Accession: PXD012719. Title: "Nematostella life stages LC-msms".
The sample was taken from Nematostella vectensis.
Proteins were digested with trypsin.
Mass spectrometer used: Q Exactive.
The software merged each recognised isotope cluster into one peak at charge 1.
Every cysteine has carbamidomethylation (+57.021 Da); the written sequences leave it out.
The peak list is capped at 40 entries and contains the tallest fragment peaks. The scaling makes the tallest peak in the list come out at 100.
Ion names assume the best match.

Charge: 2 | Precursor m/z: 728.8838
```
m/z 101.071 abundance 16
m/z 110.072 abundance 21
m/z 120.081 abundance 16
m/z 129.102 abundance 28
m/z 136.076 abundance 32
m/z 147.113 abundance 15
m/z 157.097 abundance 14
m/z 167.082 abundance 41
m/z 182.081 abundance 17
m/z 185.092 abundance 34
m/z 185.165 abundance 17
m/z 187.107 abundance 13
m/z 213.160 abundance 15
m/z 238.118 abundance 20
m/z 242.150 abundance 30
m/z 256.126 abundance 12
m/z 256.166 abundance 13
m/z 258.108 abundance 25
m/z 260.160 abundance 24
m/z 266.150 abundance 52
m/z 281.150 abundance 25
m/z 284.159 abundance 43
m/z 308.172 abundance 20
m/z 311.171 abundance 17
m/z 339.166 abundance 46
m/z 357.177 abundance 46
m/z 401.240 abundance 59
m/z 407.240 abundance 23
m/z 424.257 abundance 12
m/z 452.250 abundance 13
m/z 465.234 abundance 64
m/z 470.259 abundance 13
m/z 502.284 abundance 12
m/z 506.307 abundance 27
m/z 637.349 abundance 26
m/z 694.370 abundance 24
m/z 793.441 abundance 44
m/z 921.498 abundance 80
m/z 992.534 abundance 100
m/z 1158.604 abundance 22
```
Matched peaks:
* 182.081 = y1
* 281.150 = y2
* 465.234 = y4
* 308.172 = b3
* 407.240 = b4
* 506.307 = b5
* 637.349 = b6
* 694.370 = b7
* 793.441 = b8
* 921.498 = b9
* 992.534 = b10
* 452.250 = b9-H2O^2+
* 1158.604 = b12-H2O
* 129.102 = int GV-CO
* 157.097 = int GV
* 167.082 = int PS-H2O
* 185.092 = int PS
* 187.107 = int SV
* 266.150 = int PSV-H2O
* 284.159 = int PSV
* 101.071 = imm Q
* 110.072 = imm H
* 136.076 = imm Y
Top candidate: LGHVVMGVQAPSVY [high, 99%]
Calculated monoisotopic mass: 1455.7544 Da
Precursor mass error: -0.9 ppm
Intensity explained: 67%
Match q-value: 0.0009
From protein: Eukaryotic translation initiation factor 3 subunit E (v1g163572, A7RWP6)
Species: Nematostella vectensis
Neutral mass: 1455.753 Da
Cleavage: one end was not made by the enzyme
Order not shown by the fragments: L1-H3, P11-S12